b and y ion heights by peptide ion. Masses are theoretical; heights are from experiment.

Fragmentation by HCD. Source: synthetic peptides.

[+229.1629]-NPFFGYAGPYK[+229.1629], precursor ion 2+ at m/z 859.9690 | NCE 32
344.2131 | 999 "b1"
376.2757 | 529 "y1"
441.2659 | 100 "b2"
464.2605 | 10 "y6++"
539.3391 | 30 "y2"
566.3054 | 10 "y8++"
588.3343 | 240 "b3"
636.3918 | 290 "y3"
688.3660 | 80 "y10++"
693.4133 | 549 "y4"
735.4027 | 200 "b4"
764.4504 | 360 "y5"
792.4242 | 150 "b5"
927.5137 | 180 "y6"
955.4875 | 150 "b6"
984.5352 | 320 "y7"
1026.5247 | 150 "b7"
1083.5461 | 120 "b8"
1131.6036 | 210 "y8"
1278.6720 | 40 "y9"
1343.6622 | 40 "b10"
1375.7247 | 370 "y10"

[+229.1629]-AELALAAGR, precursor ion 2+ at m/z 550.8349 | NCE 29
175.1190 | 789 "y1"
232.1404 | 70 "y2"
301.2073 | 480 "b1"
303.1775 | 60 "y3"
374.2146 | 180 "y4"
430.2499 | 719 "b2"
487.2987 | 200 "y5"
543.3340 | 579 "b3"
558.3358 | 460 "y6"
614.3711 | 969 "b4"
671.4199 | 729 "y7"
727.4551 | 999 "b5"
798.4922 | 949 "b6"
800.4625 | 579 "y8"
869.5294 | 500 "b7"
926.5508 | 549 "b8"

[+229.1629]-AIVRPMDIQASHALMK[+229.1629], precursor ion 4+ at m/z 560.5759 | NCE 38
301.2073 | 30 "b1"
335.2341 | 50 "b4++"
376.2757 | 330 "y1"
414.2914 | 60 "b2"
414.7518 | 60 "y5++"
506.7942 | 360 "b7++"
507.3162 | 639 "y2"
513.3598 | 30 "b3"
516.9554 | 150 "b12+++"
540.6345 | 110 "b13+++"
563.3362 | 160 "b8++"
578.3292 | 20 "b14+++"
614.3577 | 30 "y9++"
620.4003 | 549 "y3"
627.3655 | 370 "b9++"
662.8841 | 440 "b10++"
691.4374 | 430 "y4"
706.4001 | 999 "b11++"
774.9296 | 40 "b12++"
785.9178 | 10 "y12++"
810.4481 | 20 "b13++"
828.4963 | 30 "y5"
1012.5811 | 20 "b7"
1411.7928 | 10 "b11"

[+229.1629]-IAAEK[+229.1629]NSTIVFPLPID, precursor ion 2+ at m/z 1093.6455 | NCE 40
247.1288 | 150 "y2"
343.2543 | 160 "b1"
344.1816 | 470 "y3"
414.2914 | 120 "b2"
457.2657 | 30 "y4"
485.3285 | 80 "b3"
554.3184 | 20 "y5"
614.3711 | 120 "b4"
637.3795 | 999 "b8++"
693.9215 | 809 "b9++"
701.3868 | 20 "y6"
743.4557 | 649 "b10++"
816.9899 | 120 "b11++"
971.6290 | 50 "b5"
1085.6719 | 80 "b6"
1172.7040 | 50 "b7"
1273.7516 | 110 "b8"
1386.8357 | 90 "b9"
1485.9041 | 60 "b10"
1632.9725 | 20 "b11"

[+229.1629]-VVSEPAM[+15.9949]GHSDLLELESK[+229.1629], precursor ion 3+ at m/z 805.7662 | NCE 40
329.2386 | 430 "b1"
376.2757 | 260 "y1"
428.3070 | 350 "b2"
463.3078 | 509 "y2"
515.3391 | 270 "b3"
577.2973 | 40 "b9++"
592.3503 | 370 "y3"
620.8133 | 30 "b10++"
644.3817 | 999 "b4"
678.3268 | 190 "b11++"
705.4344 | 380 "y4"
734.8688 | 20 "b12++"
741.4344 | 160 "b5"
802.4136 | 20 "y12++"
812.4716 | 450 "b6"
834.4770 | 370 "y5"
947.5611 | 240 "y6"
959.5070 | 80 "b7"
1016.5284 | 100 "b8"
1060.6451 | 90 "y7"
1175.6721 | 80 "y8"
1262.7041 | 130 "y9"
1399.7631 | 10 "y10"
1456.7845 | 20 "y11"

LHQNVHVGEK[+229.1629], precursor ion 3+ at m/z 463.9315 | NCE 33
251.1503 | 370 "b2"
331.2077 | 40 "y4++"
365.1932 | 220 "b6++"
376.2757 | 150 "y1"
379.2088 | 40 "b3"
399.7372 | 150 "y5++"
414.7274 | 20 "b7++"
449.2714 | 40 "y6++"
493.2518 | 50 "b4"
505.3183 | 90 "y2"
506.2929 | 50 "y7++"
562.3398 | 999 "y3"
570.3221 | 210 "y8++"
592.3202 | 170 "b5"
638.8516 | 70 "y9++"
661.4082 | 360 "y4"
729.3791 | 40 "b6"
798.4671 | 60 "y5"

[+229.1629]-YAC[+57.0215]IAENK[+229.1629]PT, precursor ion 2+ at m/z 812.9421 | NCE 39
217.1183 | 160 "y2"
393.2336 | 949 "b1"
464.2707 | 619 "b2"
574.3762 | 190 "y3"
624.3013 | 999 "b3"
688.4191 | 290 "y4"
704.8866 | 500 "b8++"
737.3854 | 549 "b4"
753.4130 | 30 "b9++"
808.4225 | 470 "b5"
817.4617 | 170 "y5"
888.4988 | 290 "y6"
937.4651 | 430 "b6"
1001.5829 | 80 "y7"
1051.5081 | 300 "b7"
1161.6135 | 120 "y8"
1232.6506 | 120 "y9"

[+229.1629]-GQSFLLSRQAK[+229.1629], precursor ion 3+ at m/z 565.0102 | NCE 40
287.1917 | 155 "b1"
288.1894 | 22 "y3++"
366.2399 | 44 "y4++"
376.2757 | 422 "y1"
409.7559 | 67 "y5++"
415.2502 | 222 "b2"
447.3128 | 488 "y2"
466.2979 | 44 "y6++"
502.2823 | 533 "b3"
522.8400 | 44 "y7++"
559.8296 | 178 "b8++"
575.3714 | 444 "y3"
596.3742 | 67 "y8++"
623.8589 | 44 "b9++"
639.8902 | 111 "y9++"
649.3507 | 999 "b4"
659.3774 | 67 "b10++"
703.9195 | 67 "y10++"
762.4348 | 777 "b5"
818.5046 | 44 "y5"
875.5188 | 222 "b6"
931.5886 | 44 "y6"
962.5508 | 89 "b7"
1044.6727 | 44 "y7"
1191.7411 | 22 "y8"
1278.7732 | 44 "y9"